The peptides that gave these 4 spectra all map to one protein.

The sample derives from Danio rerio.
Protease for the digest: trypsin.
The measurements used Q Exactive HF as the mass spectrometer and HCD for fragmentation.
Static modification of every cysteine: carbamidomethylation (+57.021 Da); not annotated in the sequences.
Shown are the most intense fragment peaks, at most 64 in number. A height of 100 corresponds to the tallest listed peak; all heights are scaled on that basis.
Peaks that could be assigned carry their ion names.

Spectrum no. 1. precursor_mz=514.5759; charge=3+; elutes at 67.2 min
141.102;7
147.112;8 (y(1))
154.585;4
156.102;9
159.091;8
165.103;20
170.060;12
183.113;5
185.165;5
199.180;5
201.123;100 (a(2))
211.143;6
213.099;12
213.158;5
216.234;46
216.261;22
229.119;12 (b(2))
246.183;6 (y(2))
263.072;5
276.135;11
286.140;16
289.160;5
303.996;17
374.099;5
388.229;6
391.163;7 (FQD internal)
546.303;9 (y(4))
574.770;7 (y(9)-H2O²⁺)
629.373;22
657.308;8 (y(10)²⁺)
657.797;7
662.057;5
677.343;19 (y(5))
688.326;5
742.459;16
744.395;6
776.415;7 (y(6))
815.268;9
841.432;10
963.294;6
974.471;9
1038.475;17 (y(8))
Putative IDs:
  DIFQDM(+15.99)VMYHVK, very high

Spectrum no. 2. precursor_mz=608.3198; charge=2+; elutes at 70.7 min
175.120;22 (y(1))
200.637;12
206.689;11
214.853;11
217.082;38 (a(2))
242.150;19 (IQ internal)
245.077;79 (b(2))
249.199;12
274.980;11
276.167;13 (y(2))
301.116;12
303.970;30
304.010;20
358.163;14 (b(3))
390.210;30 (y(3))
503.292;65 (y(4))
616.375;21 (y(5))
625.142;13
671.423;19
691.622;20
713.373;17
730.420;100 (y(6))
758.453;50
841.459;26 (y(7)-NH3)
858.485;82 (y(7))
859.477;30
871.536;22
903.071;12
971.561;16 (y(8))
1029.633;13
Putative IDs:
  DEIQNILNTR, very high

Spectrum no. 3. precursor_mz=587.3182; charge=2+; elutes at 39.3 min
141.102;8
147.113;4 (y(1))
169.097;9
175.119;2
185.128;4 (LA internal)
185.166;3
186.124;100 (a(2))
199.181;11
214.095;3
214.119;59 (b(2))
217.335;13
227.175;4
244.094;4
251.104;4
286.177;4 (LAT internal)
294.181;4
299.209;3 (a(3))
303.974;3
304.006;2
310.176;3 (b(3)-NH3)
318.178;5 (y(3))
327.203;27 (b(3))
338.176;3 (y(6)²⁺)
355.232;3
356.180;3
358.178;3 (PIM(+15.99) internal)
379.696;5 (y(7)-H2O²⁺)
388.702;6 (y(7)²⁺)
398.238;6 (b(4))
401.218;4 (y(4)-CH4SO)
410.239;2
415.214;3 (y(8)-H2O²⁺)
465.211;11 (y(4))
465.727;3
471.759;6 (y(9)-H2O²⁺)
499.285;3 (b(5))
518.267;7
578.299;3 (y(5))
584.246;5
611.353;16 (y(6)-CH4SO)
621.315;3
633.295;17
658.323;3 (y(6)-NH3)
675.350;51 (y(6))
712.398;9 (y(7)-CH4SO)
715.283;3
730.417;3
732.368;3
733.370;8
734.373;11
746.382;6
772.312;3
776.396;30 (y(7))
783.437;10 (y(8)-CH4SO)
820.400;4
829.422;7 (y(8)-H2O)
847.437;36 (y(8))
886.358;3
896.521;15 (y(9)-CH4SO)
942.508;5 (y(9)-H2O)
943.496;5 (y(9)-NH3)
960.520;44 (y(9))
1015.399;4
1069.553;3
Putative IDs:
  NVLATPIM(+15.99)NGK, very high
Looks chimeric with: HM(+15.99)ALDMGNEIDTQNR [z=3] - 175.119 y(1); 518.267 y(4); 584.246 b(5); 633.295 y(5); 746.382 y(6); 772.312 b(7); 886.358 b(8); 1015.399 b(9)

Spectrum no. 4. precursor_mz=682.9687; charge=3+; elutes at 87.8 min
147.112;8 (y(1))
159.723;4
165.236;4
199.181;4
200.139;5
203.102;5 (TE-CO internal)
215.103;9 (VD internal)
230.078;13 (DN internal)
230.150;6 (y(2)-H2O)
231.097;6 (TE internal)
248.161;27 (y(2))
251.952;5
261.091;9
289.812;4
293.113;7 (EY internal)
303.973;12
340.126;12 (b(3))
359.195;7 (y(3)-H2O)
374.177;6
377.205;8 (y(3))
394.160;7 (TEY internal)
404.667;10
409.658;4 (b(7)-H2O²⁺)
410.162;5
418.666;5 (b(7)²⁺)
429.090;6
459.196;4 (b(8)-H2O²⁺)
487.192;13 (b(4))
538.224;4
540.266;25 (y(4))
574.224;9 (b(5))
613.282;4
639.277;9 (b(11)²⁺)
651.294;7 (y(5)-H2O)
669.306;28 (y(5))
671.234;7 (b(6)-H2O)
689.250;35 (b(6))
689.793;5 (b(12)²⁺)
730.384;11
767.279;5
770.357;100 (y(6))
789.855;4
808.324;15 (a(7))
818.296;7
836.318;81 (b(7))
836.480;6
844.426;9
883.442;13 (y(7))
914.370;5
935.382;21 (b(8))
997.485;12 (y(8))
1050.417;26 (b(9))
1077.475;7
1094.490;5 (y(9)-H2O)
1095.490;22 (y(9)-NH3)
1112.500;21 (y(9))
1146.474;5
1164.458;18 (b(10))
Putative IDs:
  DSHFSDFVDNLTEYETK, very high

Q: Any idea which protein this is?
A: Phosphodiesterase (pde6a, Q800E7).

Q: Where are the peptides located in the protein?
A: DSHFSDFVDNLTEYETK (160-176), NVLATPIMNGK (177-187), DIFQDMVMYHVK (449-460), DEIQNILNTR (464-473).

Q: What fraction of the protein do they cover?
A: 50 of the 858 residues, or 6%.